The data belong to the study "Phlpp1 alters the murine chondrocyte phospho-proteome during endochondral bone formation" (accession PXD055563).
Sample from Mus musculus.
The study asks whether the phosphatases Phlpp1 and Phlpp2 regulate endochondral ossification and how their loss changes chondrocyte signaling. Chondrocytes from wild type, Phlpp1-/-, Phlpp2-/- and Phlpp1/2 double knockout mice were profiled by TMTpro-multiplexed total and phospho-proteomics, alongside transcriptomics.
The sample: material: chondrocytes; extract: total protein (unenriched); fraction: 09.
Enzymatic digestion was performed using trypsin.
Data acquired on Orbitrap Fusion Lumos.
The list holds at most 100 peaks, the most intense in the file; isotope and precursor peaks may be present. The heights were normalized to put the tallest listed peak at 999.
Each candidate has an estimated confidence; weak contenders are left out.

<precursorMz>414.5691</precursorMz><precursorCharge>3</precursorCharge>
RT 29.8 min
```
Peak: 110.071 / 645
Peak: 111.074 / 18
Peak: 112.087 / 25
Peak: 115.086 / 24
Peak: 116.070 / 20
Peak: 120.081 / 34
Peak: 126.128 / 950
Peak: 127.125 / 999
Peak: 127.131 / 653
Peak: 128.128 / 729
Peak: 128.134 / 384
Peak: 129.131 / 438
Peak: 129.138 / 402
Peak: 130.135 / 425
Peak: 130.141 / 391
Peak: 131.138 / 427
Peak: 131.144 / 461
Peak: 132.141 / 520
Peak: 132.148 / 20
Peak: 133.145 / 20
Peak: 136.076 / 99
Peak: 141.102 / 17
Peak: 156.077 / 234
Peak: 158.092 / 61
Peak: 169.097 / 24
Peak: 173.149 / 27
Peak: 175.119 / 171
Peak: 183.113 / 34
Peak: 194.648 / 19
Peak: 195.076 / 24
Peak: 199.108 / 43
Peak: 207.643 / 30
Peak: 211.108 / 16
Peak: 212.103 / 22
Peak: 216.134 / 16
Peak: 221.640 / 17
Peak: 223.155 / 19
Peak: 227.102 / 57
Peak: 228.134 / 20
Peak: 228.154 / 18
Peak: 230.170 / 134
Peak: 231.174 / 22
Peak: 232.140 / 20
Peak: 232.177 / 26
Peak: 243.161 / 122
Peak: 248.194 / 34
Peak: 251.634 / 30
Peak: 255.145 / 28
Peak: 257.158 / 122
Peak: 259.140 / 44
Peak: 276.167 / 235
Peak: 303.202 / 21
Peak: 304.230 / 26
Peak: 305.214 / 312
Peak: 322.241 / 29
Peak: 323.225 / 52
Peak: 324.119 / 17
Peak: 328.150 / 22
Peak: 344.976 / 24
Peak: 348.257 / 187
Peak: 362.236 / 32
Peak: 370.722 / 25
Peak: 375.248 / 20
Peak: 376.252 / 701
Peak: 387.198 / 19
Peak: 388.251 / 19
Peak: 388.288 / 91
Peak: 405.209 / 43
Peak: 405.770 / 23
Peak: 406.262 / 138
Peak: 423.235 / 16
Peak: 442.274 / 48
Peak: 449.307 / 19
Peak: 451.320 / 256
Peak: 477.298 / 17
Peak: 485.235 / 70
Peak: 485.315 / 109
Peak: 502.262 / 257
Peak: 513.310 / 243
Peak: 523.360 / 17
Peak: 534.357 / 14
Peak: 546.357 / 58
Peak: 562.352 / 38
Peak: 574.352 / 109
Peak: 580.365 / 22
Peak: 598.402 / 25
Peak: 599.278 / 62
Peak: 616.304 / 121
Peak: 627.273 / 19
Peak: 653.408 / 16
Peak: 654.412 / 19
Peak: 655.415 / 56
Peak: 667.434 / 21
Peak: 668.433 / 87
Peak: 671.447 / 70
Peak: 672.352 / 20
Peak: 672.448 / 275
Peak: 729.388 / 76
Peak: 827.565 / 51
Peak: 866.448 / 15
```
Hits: {"(tmtpro)-AHLNPETR": 0.99}
Mods: a TMTpro tag on the N-terminus
Chemical formula: C47[13C]7H89N15[15N]2O16
Theoretical neutral mass: 1240.6849 Da
Mass error: +0.5 ppm
Share of listed intensity explained: 79%
From protein: Nucleolar and spindle-associated protein 1 (Nusap1, Q9ERH4)
Protein's organism: Mus musculus
Observed mass: 1240.685 Da
Fragment matches:
- reporter ion, 127.125
- reporter ion, 126.128
- reporter ion, 128.128
- b1, 376.252
- reporter ion, 127.131
- Imm-H, 110.071
- reporter ion, 132.141
- reporter ion, 131.144
- reporter ion, 129.131
- reporter ion, 131.138
- reporter ion, 130.135
- reporter ion, 129.138
- reporter ion, 130.141
- reporter ion, 128.134
- intact tag, 305.214
- y4, 502.262
- b2, 513.310
- y2, 276.167
- a1, 348.257
- y1, 175.119
- b2++, 257.158
- y5, 616.304
- a2, 485.315
- y6, 729.388
- y4-NH3, 485.235
- y5-NH3, 599.278
- y1-NH3, 158.092
- int. PE, 227.102
- y2-NH3, 259.140
- y3, 405.209
- int. PE-CO, 199.108
- y4++, 251.634
- Imm-R-NH3, 112.087
- a3, 598.402
- b4++, 370.722
- int. PET, 328.150
- int. NP, 212.103
- reporter ion, 132.148
- int. LN, 228.134
- reporter ion, 133.145
- y3-H2O, 387.198
- Imm-H isotope, 111.074
- y7, 866.448